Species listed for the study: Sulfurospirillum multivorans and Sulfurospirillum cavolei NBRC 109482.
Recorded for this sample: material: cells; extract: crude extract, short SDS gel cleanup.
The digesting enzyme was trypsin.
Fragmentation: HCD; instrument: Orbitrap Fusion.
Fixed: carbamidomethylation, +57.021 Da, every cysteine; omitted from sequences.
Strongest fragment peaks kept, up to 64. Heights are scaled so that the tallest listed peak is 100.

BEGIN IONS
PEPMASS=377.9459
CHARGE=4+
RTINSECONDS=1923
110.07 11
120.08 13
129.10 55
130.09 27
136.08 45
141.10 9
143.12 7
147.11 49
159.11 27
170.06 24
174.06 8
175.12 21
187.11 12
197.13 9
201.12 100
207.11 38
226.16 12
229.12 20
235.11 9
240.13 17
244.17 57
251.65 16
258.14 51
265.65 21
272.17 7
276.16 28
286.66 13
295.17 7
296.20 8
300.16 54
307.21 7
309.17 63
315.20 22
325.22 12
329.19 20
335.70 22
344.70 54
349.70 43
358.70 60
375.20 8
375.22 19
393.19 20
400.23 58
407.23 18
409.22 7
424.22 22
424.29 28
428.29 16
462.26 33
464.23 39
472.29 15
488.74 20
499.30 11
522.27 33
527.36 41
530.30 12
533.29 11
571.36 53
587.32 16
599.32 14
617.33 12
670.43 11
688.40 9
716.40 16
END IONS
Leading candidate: HRVHSVMEASVEK
Probability correct: 0.99
Precursor error: -1.4 ppm; Bond coverage: 9 of 12; From protein: Pyruvate-ferredoxin/flavodoxin oxidoreductase (por, A0AA86AQI5); Organism: Sulfurospirillum multivorans; Residues the ladder does not order: H1-H4
Explained peaks: 147.11 [y1] | 276.16 [y2] | 375.22 [y3] | 462.26 [y4] | 533.29 [y5] | 530.30 [b4] | 265.65 [b4^2] | 617.33 [b5] | 309.17 [b5^2] | 716.40 [b6] | 358.70 [b6^2] | 424.22 [b7^2] | 488.74 [b8^2] | 129.10 [y1-18] | 130.09 [y1-17] | 258.14 [y2-18] | 599.32 [b5-18] | 300.16 [b5-18^2] | 349.70 [b6-18^2] | 688.40 [a6] | 110.07 [immonium H]
Likely co-fragmented peptide: KPVVFVAAM(+15.99)R (3+, m/z 378.55): 175.12 [y1] | 226.16 [b2] | 325.22 [b3] | 393.19 [y3] | 424.29 [b4] | 464.23 [y4] | 571.36 [b5] | 670.43 [b6]